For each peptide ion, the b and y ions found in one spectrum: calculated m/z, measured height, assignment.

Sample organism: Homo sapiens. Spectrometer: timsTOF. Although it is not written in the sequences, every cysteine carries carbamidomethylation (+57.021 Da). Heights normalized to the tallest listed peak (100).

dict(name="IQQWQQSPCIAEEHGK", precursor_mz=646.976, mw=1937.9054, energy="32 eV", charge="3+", mz=[341.1932,370.2085,470.2358,520.7451,556.2878,564.2611,599.2784,670.3155,783.3995,849.3887,899.4370,913.4180,943.4302,1040.4829,1255.5736], abundance=[49,45,51,46,26,71,20,33,32,100,26,36,29,15,31], ion=["y(3)","b(3)","y(4)","y(9)++","b(4)","y(10)++","y(5)","y(6)","y(7)","y(14)++","b(7)","y(15)++","y(8)","y(9)","y(11)"])

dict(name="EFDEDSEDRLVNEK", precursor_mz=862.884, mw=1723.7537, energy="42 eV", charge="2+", mz=[276.1554,390.1983,392.1452,521.1878,636.2148,758.4519,967.3163,1089.5535,1123.4175,1204.5804,1236.5015], abundance=[78,100,58,51,95,53,10,30,12,68,70], ion=["y(2)","y(3)","b(3)","b(4)","b(5)","y(6)","b(8)","y(9)","b(9)","y(10)","b(10)"])

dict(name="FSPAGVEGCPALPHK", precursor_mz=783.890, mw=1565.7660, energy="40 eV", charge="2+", mz=[381.2245,460.2191,559.2875,662.3984,688.3301,879.4506,905.3822,1008.4931,1107.5615,1164.5830,1186.5562,1235.6201,1332.6729], abundance=[58,100,94,92,83,48,73,86,54,100,56,50,11], ion=["y(3)","b(5)","b(6)","y(6)","b(7)","y(8)","b(9)","y(9)","y(10)","y(11)","b(12)","y(12)","y(13)"])

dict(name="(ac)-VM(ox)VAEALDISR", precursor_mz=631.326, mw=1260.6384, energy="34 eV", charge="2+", mz=[388.1901,459.2272,588.2698,603.3461,674.3832,803.4258,1120.5667], abundance=[84,70,58,77,100,55,36], ion=["b(3)","b(4)","b(5)","y(5)","y(6)","y(7)","y(10)"])

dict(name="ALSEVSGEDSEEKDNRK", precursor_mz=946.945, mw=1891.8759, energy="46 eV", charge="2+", mz=[401.2031,417.2568,660.3787,789.4213,888.3945,918.4639,1005.4960,1393.6190], abundance=[100,70,92,65,66,66,47,36], ion=["b(4)","y(3)","y(5)","y(6)","b(9)","y(7)","y(8)","y(12)"])

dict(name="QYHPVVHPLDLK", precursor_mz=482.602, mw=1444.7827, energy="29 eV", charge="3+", mz=[260.1969,429.1881,431.2219,536.2903,577.8376,585.3607,625.3093,722.4196,724.3777,821.4880,861.4366,1017.6091], abundance=[65,35,31,41,55,100,5,25,15,28,13,18], ion=["y(2)","b(3)","b(7)++","b(9)++","y(10)++","y(5)","b(5)","y(6)","b(6)","y(7)","b(7)","y(9)"])

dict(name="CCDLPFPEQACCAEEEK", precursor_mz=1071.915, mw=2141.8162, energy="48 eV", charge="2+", mz=[321.0686,436.0955,549.1796,646.2324,765.3083,793.3008,925.3390,996.3761,1019.3961,1124.4347,1350.5300], abundance=[60,99,100,69,69,16,51,74,78,12,43], ion=["b(2)","b(3)","b(4)","b(5)","y(6)","b(6)","y(7)","y(8)","b(8)","y(9)","y(11)"])

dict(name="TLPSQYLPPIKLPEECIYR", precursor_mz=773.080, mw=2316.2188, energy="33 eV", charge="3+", mz=[338.1823,451.2664,483.7211,604.3106,611.2970,740.3396,757.9054,803.4298,814.4474,966.4349,990.5292,1003.5244,1052.0508], abundance=[86,12,40,100,40,59,48,62,79,22,38,62,69], ion=["y(2)","y(3)","y(7)++","y(9)++","y(4)","y(5)","y(12)++","b(7)","y(13)++","y(7)","b(17)++","y(16)++","y(17)++"])